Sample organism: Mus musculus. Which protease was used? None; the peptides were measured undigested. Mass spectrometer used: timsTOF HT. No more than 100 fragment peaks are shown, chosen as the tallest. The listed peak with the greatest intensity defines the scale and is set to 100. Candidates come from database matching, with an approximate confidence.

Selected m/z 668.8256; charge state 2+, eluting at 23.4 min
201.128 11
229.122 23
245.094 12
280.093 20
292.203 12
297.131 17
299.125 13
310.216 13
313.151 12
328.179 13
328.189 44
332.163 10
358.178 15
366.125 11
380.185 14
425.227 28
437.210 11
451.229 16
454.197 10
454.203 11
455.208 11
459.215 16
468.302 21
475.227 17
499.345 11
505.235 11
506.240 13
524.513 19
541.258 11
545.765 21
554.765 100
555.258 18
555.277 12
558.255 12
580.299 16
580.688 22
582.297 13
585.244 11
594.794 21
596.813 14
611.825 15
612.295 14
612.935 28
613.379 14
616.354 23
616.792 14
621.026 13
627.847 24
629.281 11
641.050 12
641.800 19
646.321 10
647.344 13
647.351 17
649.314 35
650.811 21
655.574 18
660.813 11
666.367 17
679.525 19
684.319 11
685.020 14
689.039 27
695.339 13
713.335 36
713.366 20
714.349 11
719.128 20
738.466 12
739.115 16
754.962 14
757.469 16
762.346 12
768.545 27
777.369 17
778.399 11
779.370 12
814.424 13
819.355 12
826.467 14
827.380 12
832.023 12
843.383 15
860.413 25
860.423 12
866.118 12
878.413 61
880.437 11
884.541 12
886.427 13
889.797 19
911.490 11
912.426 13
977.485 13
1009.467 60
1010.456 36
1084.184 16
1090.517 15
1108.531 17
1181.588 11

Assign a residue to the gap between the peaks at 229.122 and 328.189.
Observed difference: 99.067. Matching residue: valine (V). Residue mass: 99.068.

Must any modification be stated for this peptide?
None to report.

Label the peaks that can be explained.
297.131: y_2 +FM | 425.227: y_3 +K | 649.314: y_5 +SH | 777.369: y_6 +Q | 878.413: y_7 +T | 1009.467: y_8 +M | 505.235: y_8^2 | 1108.531: y_9 +V | 554.765: y_9^2 | 229.122: b_2 +DI | 328.189: b_3 +V | 912.426: b_8 | 380.185: y_6-H2O^2 | 860.413: y_7-H2O | 1090.517: y_9-H2O | 545.765: y_9-H2O^2 | 332.163: internal VMT | 454.203: internal TQSH

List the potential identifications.
DIVMTQSHKFM (99%)

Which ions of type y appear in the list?
y2, y3, y5, y6, y7, y8 and y9.

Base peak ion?
Assignment for m/z 554.765: y_9^2, i.e. the last 9 residues (VMTQSHKFM), charge 2+.

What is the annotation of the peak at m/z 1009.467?
What appears at m/z 1009.467 is y_8, namely the last 8 residues (MTQSHKFM), charge 1+.